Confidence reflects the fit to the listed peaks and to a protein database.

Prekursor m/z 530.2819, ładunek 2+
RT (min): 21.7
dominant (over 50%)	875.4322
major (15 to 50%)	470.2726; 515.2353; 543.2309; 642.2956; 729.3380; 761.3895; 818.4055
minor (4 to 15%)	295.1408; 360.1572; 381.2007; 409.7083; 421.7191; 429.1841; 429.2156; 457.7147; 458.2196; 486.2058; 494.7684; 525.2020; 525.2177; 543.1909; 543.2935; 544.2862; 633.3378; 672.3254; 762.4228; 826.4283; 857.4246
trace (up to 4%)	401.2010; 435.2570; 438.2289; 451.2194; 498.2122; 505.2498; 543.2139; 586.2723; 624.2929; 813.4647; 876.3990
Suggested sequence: ALGGGAYHVSK
How sure: firm, 99%
Molecular formula: C47H74N14O14; Monoisotopic mass: 1058.5509 Da; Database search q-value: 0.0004; Protein: TonB-dependent receptor (CCNA_00028, A0A0H3C5S7); Protein positions: 687-697; Neutral mass: 1058.549 Da; Cleavage: one end was not made by the enzyme; Order not fixed by the main ion series: G5-A6, H8-V9, S10-K11
Fragment ions:
  470.2726 y4
  633.3378 y5
  761.3895 y7
  381.2007 y7++
  818.4055 y8
  409.7083 y8++
  875.4322 y9
  438.2289 y9++
  494.7684 y10++
  826.4283 b9
  401.2010 y8-NH3++
  857.4246 y9-H2O
  429.2156 y9-H2O++

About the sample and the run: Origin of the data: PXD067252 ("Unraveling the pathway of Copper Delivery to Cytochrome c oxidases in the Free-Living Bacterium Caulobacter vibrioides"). Sample source (organism): Caulobacter vibrioides NA1000. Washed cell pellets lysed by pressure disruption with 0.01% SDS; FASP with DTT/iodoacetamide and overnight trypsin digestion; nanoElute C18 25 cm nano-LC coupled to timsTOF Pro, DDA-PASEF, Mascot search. Experimental condition: strain: NA1000; material: whole cells. Enzyme: trypsin. The instrument was timsTOF Pro.